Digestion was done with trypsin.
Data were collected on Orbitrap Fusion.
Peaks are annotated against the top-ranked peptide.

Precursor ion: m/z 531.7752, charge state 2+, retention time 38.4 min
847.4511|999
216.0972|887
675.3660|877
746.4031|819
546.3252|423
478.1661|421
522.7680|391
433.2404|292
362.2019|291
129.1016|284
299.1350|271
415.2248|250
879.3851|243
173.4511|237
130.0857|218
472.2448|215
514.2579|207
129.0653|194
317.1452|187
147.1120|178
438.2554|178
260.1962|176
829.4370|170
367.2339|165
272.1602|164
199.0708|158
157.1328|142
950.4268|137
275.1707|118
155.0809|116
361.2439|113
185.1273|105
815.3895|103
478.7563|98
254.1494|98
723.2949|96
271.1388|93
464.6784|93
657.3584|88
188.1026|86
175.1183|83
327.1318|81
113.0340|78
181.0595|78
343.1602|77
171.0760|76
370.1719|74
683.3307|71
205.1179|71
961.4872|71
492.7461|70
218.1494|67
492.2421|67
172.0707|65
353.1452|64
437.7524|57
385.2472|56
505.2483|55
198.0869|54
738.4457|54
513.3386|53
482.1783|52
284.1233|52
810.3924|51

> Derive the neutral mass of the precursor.
It comes to 1061.536 Da, via (m/z − 1.00728) × 2.

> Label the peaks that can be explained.
y1: 147.1120
y2: 218.1494
y3: 275.1707
y4: 362.2019
y5: 433.2404
y6: 546.3252
y7: 675.3660
y8: 746.4031
y9: 847.4511
y10: 961.4872
b2: 216.0972
b3: 317.1452
y1-H2O: 129.1016
y1-NH3: 130.0857
y5-H2O: 415.2248
y7-H2O: 657.3584
y9-H2O: 829.4370
y10-H2O^2: 472.2448
b2-H2O: 198.0869
b2-NH3: 199.0708
b3-H2O: 299.1350
b4-H2O: 370.1719
b7-H2O: 683.3307
a2: 188.1026
precursor-H2O^2: 522.7680
int(GA): 129.0653
int(LA-CO): 157.1328
int(LA): 185.1273
int(LAS-H2O): 254.1494
int(LAS): 272.1602

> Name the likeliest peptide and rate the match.
- TNTAELASGAK - 99%